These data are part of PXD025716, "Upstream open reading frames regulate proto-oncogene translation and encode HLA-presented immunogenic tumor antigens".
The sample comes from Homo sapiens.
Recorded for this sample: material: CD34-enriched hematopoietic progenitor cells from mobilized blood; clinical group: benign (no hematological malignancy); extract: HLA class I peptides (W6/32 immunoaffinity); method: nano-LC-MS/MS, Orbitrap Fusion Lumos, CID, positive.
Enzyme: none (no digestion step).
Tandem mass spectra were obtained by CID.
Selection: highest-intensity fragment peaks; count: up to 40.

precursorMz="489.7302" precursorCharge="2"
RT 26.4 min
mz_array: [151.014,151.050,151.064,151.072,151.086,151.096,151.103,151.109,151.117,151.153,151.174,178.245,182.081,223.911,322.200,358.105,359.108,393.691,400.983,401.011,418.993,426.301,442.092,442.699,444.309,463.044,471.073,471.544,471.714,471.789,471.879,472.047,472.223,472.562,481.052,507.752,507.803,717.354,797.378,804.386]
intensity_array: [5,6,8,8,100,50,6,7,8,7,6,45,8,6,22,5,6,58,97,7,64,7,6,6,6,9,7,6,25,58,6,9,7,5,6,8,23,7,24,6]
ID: SSSPTHSLY
Est. probability: 90%
Alternative assignments: nothing close
Modifications: none
Calculated monoisotopic mass: 977.4454 Da
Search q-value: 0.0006
Protein: Dedicator of cytokinesis protein 2 (DOCK2, Q92608)
Species: Homo sapiens
Interpreted peaks:
y7-H2O++	393.691
b8	797.378
y1	182.081
y6	717.354
y7	804.386